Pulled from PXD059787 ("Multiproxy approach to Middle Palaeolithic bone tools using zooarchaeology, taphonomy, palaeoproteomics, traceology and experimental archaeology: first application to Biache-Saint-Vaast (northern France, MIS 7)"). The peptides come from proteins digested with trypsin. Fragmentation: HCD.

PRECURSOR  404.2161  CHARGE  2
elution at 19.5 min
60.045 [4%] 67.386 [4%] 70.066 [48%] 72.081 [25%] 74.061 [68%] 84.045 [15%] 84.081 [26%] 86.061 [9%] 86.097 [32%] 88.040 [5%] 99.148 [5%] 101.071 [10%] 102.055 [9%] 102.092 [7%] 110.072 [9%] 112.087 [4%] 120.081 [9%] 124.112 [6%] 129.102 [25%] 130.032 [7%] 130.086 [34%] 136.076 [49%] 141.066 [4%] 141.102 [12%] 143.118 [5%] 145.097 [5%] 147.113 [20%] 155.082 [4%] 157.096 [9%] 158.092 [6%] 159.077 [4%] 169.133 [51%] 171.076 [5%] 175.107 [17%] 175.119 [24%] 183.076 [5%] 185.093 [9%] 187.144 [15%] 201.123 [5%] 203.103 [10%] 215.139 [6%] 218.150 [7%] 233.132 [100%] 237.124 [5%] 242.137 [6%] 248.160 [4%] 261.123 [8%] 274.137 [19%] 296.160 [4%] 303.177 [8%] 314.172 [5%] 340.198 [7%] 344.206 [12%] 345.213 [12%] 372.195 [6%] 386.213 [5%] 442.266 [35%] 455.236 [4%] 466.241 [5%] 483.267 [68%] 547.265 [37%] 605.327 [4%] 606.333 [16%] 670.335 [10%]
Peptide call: TTYPPTK (confidence 98%)
Modifications: none; Chemical formula: C37H58N8O12; Theoretical neutral mass: 806.4174 Da; Precursor mass error: +0.3 ppm; Explained intensity: 36%; Backbone bonds with an ion: 5 of 6; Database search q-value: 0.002; Observed mass: 806.418 Da; Specificity: one end was not made by the enzyme
Peak identities: immonium P (70.07); a1+ (74.06); immonium K-NH3 (84.08); y1-H2O+ (129.10); y1-NH3+ (130.09); immonium Y (136.08); y1+ (147.11); a2+ (175.11); b2-H2O+ (185.09); b2+ (203.10); y2+ (248.16); int PPT (296.16); y3+ (345.21); y4+ (442.27); y5+ (605.33)